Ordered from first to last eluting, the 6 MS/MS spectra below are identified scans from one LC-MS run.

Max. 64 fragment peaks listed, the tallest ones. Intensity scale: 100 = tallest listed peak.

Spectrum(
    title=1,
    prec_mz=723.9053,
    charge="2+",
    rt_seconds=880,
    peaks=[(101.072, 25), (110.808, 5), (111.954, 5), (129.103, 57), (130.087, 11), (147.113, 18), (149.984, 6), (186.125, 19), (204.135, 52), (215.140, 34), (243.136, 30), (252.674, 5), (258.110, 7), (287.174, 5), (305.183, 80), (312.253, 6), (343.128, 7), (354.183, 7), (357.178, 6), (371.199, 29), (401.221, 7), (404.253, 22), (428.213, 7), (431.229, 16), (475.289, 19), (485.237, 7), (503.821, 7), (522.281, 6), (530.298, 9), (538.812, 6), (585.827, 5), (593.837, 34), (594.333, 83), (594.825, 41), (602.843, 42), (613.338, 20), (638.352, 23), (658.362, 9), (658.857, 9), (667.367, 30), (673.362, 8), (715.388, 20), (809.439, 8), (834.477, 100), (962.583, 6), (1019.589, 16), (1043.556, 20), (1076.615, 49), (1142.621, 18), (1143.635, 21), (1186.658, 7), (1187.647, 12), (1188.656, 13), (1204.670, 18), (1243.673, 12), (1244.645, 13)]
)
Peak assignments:
y1+ +K	147.113
y2+ +G	204.135
y3+ +T	305.183
y4+ +V	404.253
y5+ +A	475.289
y6+ +Y	638.352
y8+ +PV	834.477
y9+ +K	962.583
y10+ +G	1019.589
y11+ +G	1076.615
y11++	538.812
y12+ +Q	1204.670
y12++	602.843
y13++ +E	667.367
b2+ +LE	243.136
b3+ +Q	371.199
b4+ +G	428.213
b5+ +G	485.237
b6+ +K	613.338
b10+	1043.556
b10++	522.281
b11+ +V	1142.621
b12+ +T	1243.673
y1-H2O+	129.103
y1-NH3+	130.087
y2-H2O+	186.125
y3-H2O+	287.174
y11-NH3++	530.298
y12-H2O+	1186.658
y12-NH3+	1187.647
y12-H2O++	593.837
y12-NH3++	594.333
y13-H2O++	658.362
y13-NH3++	658.857
a2+	215.140
p-NH3++	715.388
internal-EQ	258.110
internal-PVYA	431.229
immonium Q	101.072
y12-NH3+ isotope	1188.656
Interpretation: LEQGGKPVYAVTGK
Estimated confidence: 0.99
Other candidates: none
Precursor error: +5.7 ppm; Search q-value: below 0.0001

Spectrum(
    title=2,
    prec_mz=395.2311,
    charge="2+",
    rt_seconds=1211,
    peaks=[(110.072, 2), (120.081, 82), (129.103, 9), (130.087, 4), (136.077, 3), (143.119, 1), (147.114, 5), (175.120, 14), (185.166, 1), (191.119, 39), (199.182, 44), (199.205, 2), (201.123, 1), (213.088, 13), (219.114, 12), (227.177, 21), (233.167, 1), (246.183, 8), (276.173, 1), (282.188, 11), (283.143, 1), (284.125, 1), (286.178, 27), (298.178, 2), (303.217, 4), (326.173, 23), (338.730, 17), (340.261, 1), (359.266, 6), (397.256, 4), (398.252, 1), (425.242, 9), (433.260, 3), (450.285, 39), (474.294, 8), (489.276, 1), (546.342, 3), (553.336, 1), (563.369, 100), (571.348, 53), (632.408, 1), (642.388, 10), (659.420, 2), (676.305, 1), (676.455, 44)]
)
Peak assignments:
y1+ +K	147.114
y2+ +V	246.183
y3+ +I	359.266
y4+ +D	474.294
y5+ +P	571.348
y5++	286.178
y6+ +A	642.388
b2+ +FA	219.114
y1-H2O+	129.103
y1-NH3+	130.087
y5-H2O+	553.336
a2+	191.119
internal-PD	213.088
internal-APD	284.125
internal-PDI	326.173
internal-PDIV	425.242
immonium F	120.081
Interpretation: FAPDIVK
Estimated confidence: 0.99
Other candidates: none
Precursor error: +5.6 ppm; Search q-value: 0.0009

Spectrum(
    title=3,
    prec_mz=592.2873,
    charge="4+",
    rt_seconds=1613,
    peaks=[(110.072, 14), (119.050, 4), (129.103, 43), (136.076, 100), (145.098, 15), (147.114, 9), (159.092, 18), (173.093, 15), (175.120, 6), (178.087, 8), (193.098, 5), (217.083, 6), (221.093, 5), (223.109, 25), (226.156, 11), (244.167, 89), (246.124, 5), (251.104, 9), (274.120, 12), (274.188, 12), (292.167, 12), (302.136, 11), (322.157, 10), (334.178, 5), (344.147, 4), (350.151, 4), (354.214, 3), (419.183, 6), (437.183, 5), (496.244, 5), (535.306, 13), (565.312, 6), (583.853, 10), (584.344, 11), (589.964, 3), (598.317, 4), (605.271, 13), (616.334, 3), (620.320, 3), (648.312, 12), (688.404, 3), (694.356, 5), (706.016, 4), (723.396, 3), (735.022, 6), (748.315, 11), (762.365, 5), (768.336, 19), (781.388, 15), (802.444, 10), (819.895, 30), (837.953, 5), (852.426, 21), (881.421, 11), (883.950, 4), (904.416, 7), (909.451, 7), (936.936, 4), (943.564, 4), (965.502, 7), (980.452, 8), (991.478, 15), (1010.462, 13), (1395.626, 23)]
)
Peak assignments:
y1+ +K	147.114
y2+ +P	244.167
y6+	616.334
y9+ +PYD	991.478
y9++	496.244
y16++	819.895
y17++ +K	883.950
y19+++ +WY	706.016
y20+++ +S	735.022
b2+ +YS	251.104
b3+ +W	437.183
b16++	904.416
y1-H2O+	129.103
y2-H2O+	226.156
y6-H2O+	598.317
y15-H2O++	762.365
a2+	223.109
internal-TD	217.083
internal-SW-CO	246.124
internal-SW	274.120
internal-YK	292.167
internal-WY-CO	322.157
internal-WY	350.151
internal-KPGA	354.214
immonium H	110.072
immonium Y	136.076
immonium W	159.092
Interpretation: YSWYKPGADGLHPYDGVTDPK
Estimated confidence: 0.99
Other candidates: none
Precursor error: +7.8 ppm; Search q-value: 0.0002

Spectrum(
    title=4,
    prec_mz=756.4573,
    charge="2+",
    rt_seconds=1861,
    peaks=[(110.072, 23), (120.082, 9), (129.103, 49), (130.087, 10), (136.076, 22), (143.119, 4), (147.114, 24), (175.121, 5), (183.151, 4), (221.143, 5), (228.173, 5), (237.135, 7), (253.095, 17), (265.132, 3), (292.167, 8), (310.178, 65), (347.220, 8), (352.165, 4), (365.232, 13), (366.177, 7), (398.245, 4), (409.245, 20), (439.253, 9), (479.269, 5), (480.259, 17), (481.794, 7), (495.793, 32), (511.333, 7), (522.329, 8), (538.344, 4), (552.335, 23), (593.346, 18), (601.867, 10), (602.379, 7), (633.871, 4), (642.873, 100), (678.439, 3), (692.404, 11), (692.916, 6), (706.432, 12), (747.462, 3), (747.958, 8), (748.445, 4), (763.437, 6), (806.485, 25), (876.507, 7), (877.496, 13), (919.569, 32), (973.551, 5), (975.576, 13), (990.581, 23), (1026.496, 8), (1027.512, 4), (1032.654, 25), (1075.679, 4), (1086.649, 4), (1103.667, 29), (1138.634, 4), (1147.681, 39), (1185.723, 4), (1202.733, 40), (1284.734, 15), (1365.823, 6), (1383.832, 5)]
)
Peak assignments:
y1+ +K	147.114
y2+ +Y	310.178
y3+ +V	409.245
y4+ +L	522.329
y7+ +GNL	806.485
y8+ +L	919.569
y9+ +I	1032.654
y10+ +D	1147.681
y11+ +H	1284.734
y11++	642.873
y12++ +V	692.404
b2+ +KV	228.173
b3+ +H	365.232
b4+ +D	480.259
b5+ +I	593.346
b6+ +L	706.432
b8+ +GN	877.496
b8++	439.253
b9+ +L	990.581
b9++	495.793
b10+ +L	1103.667
b10++	552.335
b11+ +V	1202.733
b11++	601.867
y1-H2O+	129.103
y1-NH3+	130.087
y2-H2O+	292.167
y11-H2O++	633.871
b3-H2O+	347.220
b9-NH3+	973.551
b10-NH3+	1086.649
b11-NH3+	1185.723
p-H2O++	747.462
internal-VH	237.135
internal-HD	253.095
internal-VHD	352.165
internal-HDI	366.177
internal-ILGN	398.245
immonium H	110.072
immonium Y	136.076
Interpretation: KVHDILGNLLVYK
Estimated confidence: 0.99
Other candidates: none
Precursor error: +8.5 ppm; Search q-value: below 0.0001

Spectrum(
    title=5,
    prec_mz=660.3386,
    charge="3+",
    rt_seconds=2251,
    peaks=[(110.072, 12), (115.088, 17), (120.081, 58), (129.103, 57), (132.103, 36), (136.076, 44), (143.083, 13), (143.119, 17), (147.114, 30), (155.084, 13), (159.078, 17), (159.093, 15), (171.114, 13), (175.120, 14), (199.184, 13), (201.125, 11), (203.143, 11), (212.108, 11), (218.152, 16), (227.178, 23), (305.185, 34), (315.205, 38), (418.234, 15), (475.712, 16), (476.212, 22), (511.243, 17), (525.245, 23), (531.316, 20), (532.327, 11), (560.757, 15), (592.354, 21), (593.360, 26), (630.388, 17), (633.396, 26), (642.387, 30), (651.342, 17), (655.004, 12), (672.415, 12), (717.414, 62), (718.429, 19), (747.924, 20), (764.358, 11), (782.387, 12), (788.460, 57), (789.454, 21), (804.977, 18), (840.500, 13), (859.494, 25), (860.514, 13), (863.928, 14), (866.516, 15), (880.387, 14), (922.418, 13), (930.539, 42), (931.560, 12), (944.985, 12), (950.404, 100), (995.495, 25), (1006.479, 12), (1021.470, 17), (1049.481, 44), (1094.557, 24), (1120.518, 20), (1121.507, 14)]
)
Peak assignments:
y1+ +K	147.114
y2+ +A	218.152
y4+ +AE	418.234
y5+ +L	531.316
y6+ +V	630.388
y7+ +S	717.414
y8+ +A	788.460
y9+ +A	859.494
y10+ +A	930.539
b6+	764.358
b8+ +DA	950.404
b8++	475.712
b9+ +V	1049.481
b9++	525.245
b10+ +A	1120.518
b10++	560.757
y1-H2O+	129.103
y2-NH3+	201.125
a8+	922.418
immonium H	110.072
immonium W	159.093
Interpretation: WDHPDLDAVAAASVLAEAK
Estimated confidence: 0.99
Other candidates: none
Precursor error: +7.3 ppm; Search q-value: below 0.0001

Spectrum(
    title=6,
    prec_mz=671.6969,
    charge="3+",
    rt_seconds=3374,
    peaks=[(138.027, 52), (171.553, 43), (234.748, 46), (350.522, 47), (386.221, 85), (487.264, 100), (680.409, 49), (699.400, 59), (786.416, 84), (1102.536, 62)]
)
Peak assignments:
y4+	386.221
y5+ +T	487.264
y8+ +DAI	786.416
y11+ +NAM	1102.536
b6+	699.400
Interpretation: QVMLNLLVNAMDAITGPGR
Estimated confidence: 0.90
Other candidates: none
Precursor error: +7.0 ppm; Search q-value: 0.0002

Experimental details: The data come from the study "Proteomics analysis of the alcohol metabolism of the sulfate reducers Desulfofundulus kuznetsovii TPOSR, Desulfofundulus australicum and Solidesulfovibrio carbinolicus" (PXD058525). Sample conditions: material: cells; genotype: wild type; treatment: electron donor: methanol; dose: 20 mM; medium: sulfate basal medium with cobalt and vitamin B12; time: mid-exponential phase. Proteolysis: trypsin. Setup: Orbitrap Exploris 480, HCD.